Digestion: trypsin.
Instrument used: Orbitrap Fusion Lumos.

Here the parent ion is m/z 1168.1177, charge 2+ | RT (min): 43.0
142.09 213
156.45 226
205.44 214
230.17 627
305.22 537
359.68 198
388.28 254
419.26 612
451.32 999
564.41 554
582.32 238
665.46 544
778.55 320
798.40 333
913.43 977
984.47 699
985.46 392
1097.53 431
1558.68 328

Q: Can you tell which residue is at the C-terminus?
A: K, lysine.

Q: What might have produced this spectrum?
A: [+304.2071]-NYTDDAIETDDLTIK[+304.2071]
ID confidence: very high, 99%

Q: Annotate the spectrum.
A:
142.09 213 unassigned
156.45 226 unassigned
205.44 214 unassigned
230.17 627 unassigned
305.22 537 whole tag
359.68 198 unassigned
388.28 254 unassigned
419.26 612 b1
451.32 999 y1
564.41 554 y2
582.32 238 b2
665.46 544 y3
778.55 320 y4
798.40 333 b4
913.43 977 b5
984.47 699 b6
985.46 392 unassigned
1097.53 431 b7
1558.68 328 unassigned

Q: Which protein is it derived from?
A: Proteasome subunit alpha type-7 (Psma7, Q9Z2U0), residues 175 to 189.